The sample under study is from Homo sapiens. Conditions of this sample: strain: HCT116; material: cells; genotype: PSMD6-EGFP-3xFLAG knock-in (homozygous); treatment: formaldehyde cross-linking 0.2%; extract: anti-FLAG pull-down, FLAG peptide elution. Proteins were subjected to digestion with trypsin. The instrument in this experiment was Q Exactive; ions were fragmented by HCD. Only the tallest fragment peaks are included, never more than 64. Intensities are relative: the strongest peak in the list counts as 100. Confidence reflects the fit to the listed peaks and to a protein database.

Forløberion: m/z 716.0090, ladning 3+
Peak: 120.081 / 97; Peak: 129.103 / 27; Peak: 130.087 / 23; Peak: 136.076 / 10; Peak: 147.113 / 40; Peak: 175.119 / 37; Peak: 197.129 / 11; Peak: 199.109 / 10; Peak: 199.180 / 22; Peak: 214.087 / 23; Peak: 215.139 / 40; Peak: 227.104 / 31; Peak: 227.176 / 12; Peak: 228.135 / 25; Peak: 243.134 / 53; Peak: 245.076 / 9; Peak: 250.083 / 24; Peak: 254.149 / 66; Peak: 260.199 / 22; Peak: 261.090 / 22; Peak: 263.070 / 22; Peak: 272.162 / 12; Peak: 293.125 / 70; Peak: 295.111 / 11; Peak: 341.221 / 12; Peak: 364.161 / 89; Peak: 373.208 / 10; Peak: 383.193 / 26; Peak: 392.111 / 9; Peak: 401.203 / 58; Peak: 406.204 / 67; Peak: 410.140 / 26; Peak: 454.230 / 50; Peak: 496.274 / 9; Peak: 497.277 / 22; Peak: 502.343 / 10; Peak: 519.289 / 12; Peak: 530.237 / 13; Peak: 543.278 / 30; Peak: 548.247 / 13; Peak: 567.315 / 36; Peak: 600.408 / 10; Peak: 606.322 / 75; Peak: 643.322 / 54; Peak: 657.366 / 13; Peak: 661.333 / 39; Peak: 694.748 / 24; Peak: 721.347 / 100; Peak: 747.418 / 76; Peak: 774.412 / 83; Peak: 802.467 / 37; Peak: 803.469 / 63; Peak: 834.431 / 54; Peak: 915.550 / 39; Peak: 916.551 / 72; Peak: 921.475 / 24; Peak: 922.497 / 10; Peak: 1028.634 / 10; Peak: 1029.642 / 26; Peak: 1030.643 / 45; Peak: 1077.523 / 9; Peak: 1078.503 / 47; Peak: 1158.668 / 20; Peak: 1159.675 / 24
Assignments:
| m/z | ion |
|---|---|
| 175.119 | y1+ +R |
| 406.204 | y4+ +GSS |
| 519.289 | y5+ +I |
| 606.322 | y6+ +S |
| 721.347 | y7+ +D |
| 834.431 | y8+ +I |
| 1078.503 | y10+ +DE |
| 293.125 | b2+ +(+26.02)-EH |
| 364.161 | b3+ +A |
| 548.247 | b5+ +PS |
| 661.333 | b6+ +I |
| 774.412 | b7+ +I |
| 921.475 | b8+ +F |
| 530.237 | b5-H2O+ |
| 643.322 | b6-H2O+ |
| 199.180 | int. II-CO |
| 215.139 | int. EI-CO |
| 227.176 | int. II |
| 243.134 | int. EI |
| 245.076 | int. DE |
| 263.070 | int. M(+15.99)D |
| 295.111 | int. FM(+15.99) |
| 392.111 | int. M(+15.99)DE |
| 410.140 | int. FM(+15.99)D |
| 120.081 | imm. F |
Hits:
* (+26.02)-EHAPSIIFM(+15.99)DEIDSIGSSR (strong, 90%)
Backbone bonds with an ion: 13 of 18
From protein: 26S proteasome regulatory subunit 8 (PSMC5, P62195)
Residues: 240-258
Observed mass: 2145.005 Da
Stretches of unproven order: E1-H2, P4-S5, D10-E11, G16-S18